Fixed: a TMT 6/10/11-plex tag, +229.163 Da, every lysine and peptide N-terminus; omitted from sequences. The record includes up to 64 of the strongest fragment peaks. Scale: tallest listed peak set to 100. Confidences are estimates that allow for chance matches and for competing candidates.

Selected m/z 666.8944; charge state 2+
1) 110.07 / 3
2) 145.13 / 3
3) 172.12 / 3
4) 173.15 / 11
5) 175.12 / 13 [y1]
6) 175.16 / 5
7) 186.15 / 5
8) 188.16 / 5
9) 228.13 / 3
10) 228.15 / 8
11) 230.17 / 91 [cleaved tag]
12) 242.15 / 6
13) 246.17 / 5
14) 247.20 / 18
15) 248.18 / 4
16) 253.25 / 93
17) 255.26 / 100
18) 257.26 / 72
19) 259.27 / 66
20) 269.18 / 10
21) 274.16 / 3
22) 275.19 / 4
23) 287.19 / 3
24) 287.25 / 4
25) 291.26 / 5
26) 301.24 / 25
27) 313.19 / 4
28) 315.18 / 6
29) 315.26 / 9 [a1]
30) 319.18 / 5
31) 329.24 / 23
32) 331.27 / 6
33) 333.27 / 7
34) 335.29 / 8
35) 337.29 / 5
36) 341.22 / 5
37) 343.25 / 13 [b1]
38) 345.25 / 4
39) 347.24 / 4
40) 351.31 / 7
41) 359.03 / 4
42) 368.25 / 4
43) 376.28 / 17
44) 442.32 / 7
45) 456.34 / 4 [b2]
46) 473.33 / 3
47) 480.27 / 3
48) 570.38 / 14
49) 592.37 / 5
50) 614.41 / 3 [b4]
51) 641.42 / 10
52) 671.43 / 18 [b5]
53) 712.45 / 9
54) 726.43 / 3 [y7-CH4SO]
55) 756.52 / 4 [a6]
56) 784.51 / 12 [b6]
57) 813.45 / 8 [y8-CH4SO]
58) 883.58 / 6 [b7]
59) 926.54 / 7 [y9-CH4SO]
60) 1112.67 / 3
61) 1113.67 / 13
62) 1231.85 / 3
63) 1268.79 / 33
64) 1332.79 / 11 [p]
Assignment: LISAGIVQM[Oxidation]R (0.90)
Modifications: oxidation on M9
Theoretical neutral mass: 1331.7798 Da
Matched intensity: 23%
Bonds covered: 7 of 9
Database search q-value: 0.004
Source protein: Hsp70-Hsp90 organizing protein 2 (KIW84_025240, A0A9D4YIN8)
Species: Pisum sativum

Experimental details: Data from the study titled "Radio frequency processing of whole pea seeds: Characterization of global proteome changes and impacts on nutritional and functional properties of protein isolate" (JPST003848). Sample source (organism): Lathyrus oleraceus subsp. oleraceus. Conditions of this sample: material: seed protein isolate. The enzyme used for digestion was trypsin. Source instrument: Q Exactive.